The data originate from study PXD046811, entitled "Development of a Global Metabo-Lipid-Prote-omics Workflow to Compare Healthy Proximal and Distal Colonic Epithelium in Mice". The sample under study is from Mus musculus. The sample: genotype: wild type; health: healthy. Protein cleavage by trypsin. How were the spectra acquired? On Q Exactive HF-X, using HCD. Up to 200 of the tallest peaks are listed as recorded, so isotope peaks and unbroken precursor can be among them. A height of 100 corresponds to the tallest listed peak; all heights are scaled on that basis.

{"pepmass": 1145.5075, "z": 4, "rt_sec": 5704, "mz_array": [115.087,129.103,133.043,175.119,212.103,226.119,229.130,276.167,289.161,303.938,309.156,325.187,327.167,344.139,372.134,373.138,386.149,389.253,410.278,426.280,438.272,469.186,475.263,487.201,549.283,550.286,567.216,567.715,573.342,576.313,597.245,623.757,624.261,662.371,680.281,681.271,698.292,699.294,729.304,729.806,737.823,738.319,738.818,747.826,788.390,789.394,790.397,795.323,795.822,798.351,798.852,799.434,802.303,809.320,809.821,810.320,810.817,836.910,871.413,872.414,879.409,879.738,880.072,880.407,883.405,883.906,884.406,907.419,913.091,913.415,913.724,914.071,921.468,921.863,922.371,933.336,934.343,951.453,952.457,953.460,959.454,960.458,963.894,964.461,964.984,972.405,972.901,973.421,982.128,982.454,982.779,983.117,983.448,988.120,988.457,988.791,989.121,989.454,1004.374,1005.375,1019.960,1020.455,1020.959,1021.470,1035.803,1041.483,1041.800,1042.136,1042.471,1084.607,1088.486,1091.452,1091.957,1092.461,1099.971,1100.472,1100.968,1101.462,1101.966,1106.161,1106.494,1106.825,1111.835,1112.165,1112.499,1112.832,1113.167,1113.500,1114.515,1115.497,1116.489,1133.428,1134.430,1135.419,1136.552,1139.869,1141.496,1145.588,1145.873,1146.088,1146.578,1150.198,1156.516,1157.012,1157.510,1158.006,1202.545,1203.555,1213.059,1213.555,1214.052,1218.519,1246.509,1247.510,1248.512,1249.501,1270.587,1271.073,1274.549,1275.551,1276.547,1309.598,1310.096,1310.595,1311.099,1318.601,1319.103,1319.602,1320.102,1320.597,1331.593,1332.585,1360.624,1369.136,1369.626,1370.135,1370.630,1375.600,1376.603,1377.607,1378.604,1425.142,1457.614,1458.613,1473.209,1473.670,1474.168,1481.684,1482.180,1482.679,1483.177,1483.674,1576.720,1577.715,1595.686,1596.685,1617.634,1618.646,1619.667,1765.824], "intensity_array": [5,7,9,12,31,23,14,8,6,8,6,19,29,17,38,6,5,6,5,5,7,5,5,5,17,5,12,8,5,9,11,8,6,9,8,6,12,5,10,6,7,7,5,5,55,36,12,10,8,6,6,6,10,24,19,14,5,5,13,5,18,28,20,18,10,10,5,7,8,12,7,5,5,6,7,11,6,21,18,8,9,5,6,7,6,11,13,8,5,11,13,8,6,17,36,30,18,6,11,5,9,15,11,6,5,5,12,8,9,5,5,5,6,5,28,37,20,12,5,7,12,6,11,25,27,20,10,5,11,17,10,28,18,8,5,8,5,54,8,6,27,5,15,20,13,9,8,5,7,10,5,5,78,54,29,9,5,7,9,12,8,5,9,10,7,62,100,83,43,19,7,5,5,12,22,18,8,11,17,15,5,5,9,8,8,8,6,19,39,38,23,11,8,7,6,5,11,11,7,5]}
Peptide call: MPFC[Carbamidomethyl]EHMAELPNC[Carbamidomethyl]PQTPNLIC[Carbamidomethyl]GTDGLTYENEC[Carbamidomethyl]HLC[Carbamidomethyl]LTR
Assignment confidence: 90%
Elemental formula: C191H296N54O63S7; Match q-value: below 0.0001; Organism: Mus musculus
Peak assignments: 133.043 [imm. C(cam)], 175.119 [y1], 212.103 [internal-PN], 226.119 [internal-PQ], 276.167 [y2], 309.156 [internal-PQT-H2O], 325.187 [internal-LPN], 327.167 [internal-PQT], 372.134 [internal-PNC[Carbamidomethyl]], 373.138 [internal-ENE], 386.149 [internal-C[Carbamidomethyl]PQ], 389.253 [y3], 438.272 [internal-PNLI], 469.186 [internal-EHMA], 487.201 [internal-C[Carbamidomethyl]PQT], 549.283 [y4], 550.286 [y4 iso1], 567.216 [b9(2+)], 567.715 [b9(2+) iso1], 597.245 [internal-PNC[Carbamidomethyl]PQ], 623.757 [b10(2+)], 624.261 [b10(2+) iso1], 662.371 [y5], 698.292 [internal-PNC[Carbamidomethyl]PQT], 699.294 [internal-PNC[Carbamidomethyl]PQT iso1], 729.304 [b12(2+)], 729.806 [b12(2+) iso1], 747.826 [y11(2+)], 798.351 [y12(2+)], 798.852 [y12(2+) iso1], 799.434 [y6], 802.303 [b6], 809.320 [b13(2+)], 809.821 [b13(2+) iso1], 810.320 [b13(2+) iso2], 810.817 [b13(2+) iso3], 879.409 [y22(3+)], 879.738 [y22(3+) iso1], 880.072 [y22(3+) iso2], 880.407 [y22(3+) iso3], 883.405 [y14(2+)], 883.906 [y14(2+) iso1], 884.406 [y14(2+) iso2], 913.091 [y23(3+)], 921.863 [b15(2+)], 922.371 [b15(2+) iso1], 933.336 [b7], 934.343 [b7 iso1], 959.454 [y7], 960.458 [y7 iso1], 963.894 [b16-NH3(2+)], 972.405 [b16(2+)], 972.901 [b16(2+) iso1], 982.454 [y16-H2O(2+)], 988.120 [y25(3+)], 988.457 [y25(3+) iso1], 988.791 [y25(3+) iso2], 989.121 [y25(3+) iso3], 1004.374 [b8], 1005.375 [b8 iso1], 1019.960 [y17(2+)], 1020.455 [y17(2+) iso1], 1020.959 [y17(2+) iso2], 1041.483 [y26(3+)], 1088.486 [y8], 1091.452 [y18-NH3(2+)], 1091.957 [y18-NH3(2+) iso1], 1092.461 [y18-NH3(2+) iso2], 1099.971 [y18(2+)], 1100.472 [y18(2+) iso1], 1100.968 [y18(2+) iso2], 1101.462 [y18(2+) iso3], 1111.835 [y28(3+)], 1112.165 [y28(3+) iso1], 1112.499 [y28(3+) iso2], 1112.832 [y28(3+) iso3], 1133.428 [b9], 1134.430 [b9 iso1], 1156.516 [y19(2+)], 1157.012 [y19(2+) iso1], 1157.510 [y19(2+) iso2], 1158.006 [y19(2+) iso3], 1202.545 [y9], 1203.555 [y9 iso1], 1213.059 [y20(2+)], 1213.555 [y20(2+) iso1], 1214.052 [y20(2+) iso2], 1218.519 [a10], 1246.509 [b10], 1247.510 [b10 iso1], 1248.512 [b10 iso2], 1309.598 [y22-H2O(2+)], 1310.096 [y22-H2O(2+) iso1], 1310.595 [y22-H2O(2+) iso2], 1311.099 [y22-H2O(2+) iso3], 1318.601 [y22(2+)], 1319.103 [y22(2+) iso1], 1319.602 [y22(2+) iso2], 1320.102 [y22(2+) iso3], 1331.593 [y10], 1332.585 [y10 iso1], 1360.624 [y23-NH3(2+)], 1369.136 [y23(2+)], 1369.626 [y23(2+) iso1], 1370.135 [y23(2+) iso2], 1370.630 [y23(2+) iso3], 1457.614 [b12], 1458.613 [b12 iso1], 1481.684 [y25(2+)], 1482.180 [y25(2+) iso1], 1482.679 [y25(2+) iso2], 1483.177 [y25(2+) iso3], 1595.686 [y12], 1596.685 [y12 iso1], 1617.634 [b13], 1618.646 [b13 iso1], 1765.824 [y14]